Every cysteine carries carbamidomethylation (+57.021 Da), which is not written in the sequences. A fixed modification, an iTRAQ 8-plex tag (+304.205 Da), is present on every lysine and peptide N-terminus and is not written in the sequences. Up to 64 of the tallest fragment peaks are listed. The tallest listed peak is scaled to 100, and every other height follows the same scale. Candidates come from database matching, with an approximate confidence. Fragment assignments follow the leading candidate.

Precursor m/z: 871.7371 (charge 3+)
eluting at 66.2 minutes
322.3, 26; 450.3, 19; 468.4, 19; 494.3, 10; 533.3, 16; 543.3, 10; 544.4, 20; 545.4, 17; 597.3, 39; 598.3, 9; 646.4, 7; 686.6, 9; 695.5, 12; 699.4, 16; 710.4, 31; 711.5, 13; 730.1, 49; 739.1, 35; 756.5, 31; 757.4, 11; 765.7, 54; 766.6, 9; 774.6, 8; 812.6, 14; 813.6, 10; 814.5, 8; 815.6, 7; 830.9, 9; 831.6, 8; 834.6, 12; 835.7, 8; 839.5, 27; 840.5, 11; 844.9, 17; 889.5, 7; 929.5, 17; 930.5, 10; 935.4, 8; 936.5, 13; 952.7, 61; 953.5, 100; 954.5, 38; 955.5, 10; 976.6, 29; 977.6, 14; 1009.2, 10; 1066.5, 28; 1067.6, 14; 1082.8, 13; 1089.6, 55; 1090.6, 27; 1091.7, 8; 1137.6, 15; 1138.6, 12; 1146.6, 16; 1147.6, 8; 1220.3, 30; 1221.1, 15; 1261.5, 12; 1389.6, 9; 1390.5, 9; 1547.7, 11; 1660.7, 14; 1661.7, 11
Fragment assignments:
ion	m/z
y2	322.3
y3	450.3
b1	468.4
y4	597.3
y4 isotope	598.3
b9-H2O++	686.6
b9++	695.5
b3	699.4
y5	710.4
y5 isotope	711.5
b10-H2O++	730.1
b10++	739.1
b11-H2O++	765.7
b11++	774.6
b12++	830.9
y6	839.5
y6 isotope	840.5
y7-H2O	935.4
y7-NH3	936.5
b14++	952.7
y7	953.5
y7 isotope	954.5
b5	976.6
b5 isotope	977.6
b15++	1009.2
y8	1066.5
y8 isotope	1067.6
b16++	1082.8
b6	1089.6
b6 isotope	1090.6
y9 or b17-H2O++	1137.6
b7	1146.6
b7 isotope	1147.6
b18++	1220.3
b8	1261.5
b11	1547.7
Top hit: YCAYNIGDQSAINELM(ox)QM(ox)R
Match confidence: confident, 99%
Other possibilities: n/a
Modified residues: oxidation on M16 and oxidation on M18 | Matched intensity: 72% | Backbone bonds with an ion: 16 of 18 | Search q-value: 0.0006 | Protein: Signal recognition particle subunit SRP68 (Srp68, A0A8I6G2B2) | Observed mass: 2612.189 Da | Residues whose order the peaks leave open: C2-A3, Y4-N5

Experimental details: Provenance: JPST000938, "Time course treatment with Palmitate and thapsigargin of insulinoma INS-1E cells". Taxon: Rattus rattus. Sample details: material: INS-1E insulinoma cells; strain: INS-1E. Peptides were produced with trypsin as the protease. Recorded with CID fragmentation (instrument: LTQ Orbitrap Velos). MS2 resolution: low (0.5 m/z tolerance).